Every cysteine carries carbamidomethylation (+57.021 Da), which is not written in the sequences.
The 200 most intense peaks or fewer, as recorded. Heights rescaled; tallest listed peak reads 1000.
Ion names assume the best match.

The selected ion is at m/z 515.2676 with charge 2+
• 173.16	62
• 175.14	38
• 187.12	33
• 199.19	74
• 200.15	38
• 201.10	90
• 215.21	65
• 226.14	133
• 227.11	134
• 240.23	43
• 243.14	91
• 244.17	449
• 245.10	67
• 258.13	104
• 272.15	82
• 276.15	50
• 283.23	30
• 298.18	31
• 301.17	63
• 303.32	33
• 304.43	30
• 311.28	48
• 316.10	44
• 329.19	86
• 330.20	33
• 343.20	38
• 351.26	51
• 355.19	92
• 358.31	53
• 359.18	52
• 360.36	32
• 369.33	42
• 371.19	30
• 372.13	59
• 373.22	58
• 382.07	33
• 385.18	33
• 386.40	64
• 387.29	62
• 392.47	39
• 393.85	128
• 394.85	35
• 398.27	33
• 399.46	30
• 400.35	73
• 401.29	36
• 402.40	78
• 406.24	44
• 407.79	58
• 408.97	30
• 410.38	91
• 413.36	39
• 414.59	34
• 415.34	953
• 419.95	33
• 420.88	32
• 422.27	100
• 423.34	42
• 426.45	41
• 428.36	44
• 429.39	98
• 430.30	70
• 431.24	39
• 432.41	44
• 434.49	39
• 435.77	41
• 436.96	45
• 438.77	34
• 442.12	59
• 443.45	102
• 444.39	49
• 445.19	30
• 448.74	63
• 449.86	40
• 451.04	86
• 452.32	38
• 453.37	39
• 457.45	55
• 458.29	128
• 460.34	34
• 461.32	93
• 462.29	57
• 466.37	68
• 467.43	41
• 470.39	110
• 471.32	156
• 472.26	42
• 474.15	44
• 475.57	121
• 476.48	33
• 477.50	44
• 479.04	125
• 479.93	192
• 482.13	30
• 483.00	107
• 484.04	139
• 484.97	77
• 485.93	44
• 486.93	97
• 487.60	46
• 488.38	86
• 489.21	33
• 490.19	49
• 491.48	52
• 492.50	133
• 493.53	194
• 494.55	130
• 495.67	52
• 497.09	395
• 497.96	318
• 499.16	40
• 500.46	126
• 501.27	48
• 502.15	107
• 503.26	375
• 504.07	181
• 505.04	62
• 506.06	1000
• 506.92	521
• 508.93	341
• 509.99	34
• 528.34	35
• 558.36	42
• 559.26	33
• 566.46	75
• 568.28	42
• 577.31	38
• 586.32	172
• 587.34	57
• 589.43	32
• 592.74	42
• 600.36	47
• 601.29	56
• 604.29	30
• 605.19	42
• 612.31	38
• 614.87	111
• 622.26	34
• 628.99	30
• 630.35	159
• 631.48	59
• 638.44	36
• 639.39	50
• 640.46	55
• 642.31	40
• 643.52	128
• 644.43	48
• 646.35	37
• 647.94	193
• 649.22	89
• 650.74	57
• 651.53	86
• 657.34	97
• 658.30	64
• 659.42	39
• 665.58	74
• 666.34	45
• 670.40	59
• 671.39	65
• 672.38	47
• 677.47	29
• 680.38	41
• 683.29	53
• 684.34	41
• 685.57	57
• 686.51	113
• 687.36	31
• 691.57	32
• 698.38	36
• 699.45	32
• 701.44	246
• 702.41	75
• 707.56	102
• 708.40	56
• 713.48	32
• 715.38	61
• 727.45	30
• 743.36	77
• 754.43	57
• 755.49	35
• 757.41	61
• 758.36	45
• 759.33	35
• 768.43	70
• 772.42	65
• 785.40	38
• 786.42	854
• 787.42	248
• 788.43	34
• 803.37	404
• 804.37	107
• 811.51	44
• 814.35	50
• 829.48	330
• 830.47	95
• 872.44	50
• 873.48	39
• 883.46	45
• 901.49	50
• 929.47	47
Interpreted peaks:
173.16,a2
201.10,b2
244.17,y2
258.13,b3
329.19,b4
355.19,y3-H2O
415.34,y8 2+
479.93,y9 2+
502.15,y4
506.06,precursor-H2O 2+
528.34,b6
630.35,y5
631.48,y5 isotope
639.39,b7-H2O
657.34,b7
701.44,y6
702.41,y6 isotope
768.43,b8-H2O
772.42,y7
786.42,b8
787.42,b8 isotope
829.48,y8
830.47,y8 isotope
883.46,b9
Possible identities:
#1 AEGAAKEEPK [99%]
Calculated mass: 1028.5138 Da | Backbone bonds with an ion: 9 of 9 | Observed mass: 1028.521 Da | Stretches of unproven order: none

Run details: Conditions of this sample: run type: standard; material: synthetic tryptic peptide pool. Precursors were fragmented using CID; instrument: Orbitrap Fusion ETD. Expect fragment mass errors of up to 0.5 m/z. No biological sample was used; the peptides were synthesised.